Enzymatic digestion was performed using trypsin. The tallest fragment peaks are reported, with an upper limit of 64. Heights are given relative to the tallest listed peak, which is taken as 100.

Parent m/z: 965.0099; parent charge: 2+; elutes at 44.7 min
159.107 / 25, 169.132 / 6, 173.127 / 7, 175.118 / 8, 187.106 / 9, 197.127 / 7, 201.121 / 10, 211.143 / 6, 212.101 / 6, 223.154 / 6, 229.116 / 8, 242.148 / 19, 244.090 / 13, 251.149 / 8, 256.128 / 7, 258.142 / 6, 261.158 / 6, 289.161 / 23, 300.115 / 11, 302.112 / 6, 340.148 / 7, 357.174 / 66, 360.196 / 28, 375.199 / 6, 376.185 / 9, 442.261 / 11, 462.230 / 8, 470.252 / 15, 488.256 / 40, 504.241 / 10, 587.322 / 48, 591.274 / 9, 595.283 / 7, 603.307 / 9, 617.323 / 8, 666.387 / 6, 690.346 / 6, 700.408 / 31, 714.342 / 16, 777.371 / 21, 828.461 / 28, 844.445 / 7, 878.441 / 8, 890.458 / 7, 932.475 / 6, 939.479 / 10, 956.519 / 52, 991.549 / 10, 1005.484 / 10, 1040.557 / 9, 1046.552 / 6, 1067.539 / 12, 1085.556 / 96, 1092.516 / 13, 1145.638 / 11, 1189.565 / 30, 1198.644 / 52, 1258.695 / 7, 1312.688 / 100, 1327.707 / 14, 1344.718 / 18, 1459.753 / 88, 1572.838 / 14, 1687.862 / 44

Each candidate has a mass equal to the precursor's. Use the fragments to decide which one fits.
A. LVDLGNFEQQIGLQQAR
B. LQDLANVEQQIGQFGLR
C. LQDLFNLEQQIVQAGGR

LQDLFNLEQQIVQAGGR (C).

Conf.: near certain, 99%
Assignments: y1 175.118, internal DL-28 201.121, internal DL 229.116, b2 242.148, internal QD 244.090, internal LF 261.158, y3 289.161, b3-17 340.148, b3 357.174, y4 360.196, internal LFN 375.199, internal DLF 376.185, a4 442.261, b4 470.252, y5 488.256, internal QDLF 504.241, y6 587.322, b5 617.323, y7 700.408, b6-17 714.342, y8 828.461, b7 844.445, y9 956.519, y10 1085.556, y11 1198.644, y12 1312.688, y13 1459.753, y14 1572.838, y15 1687.862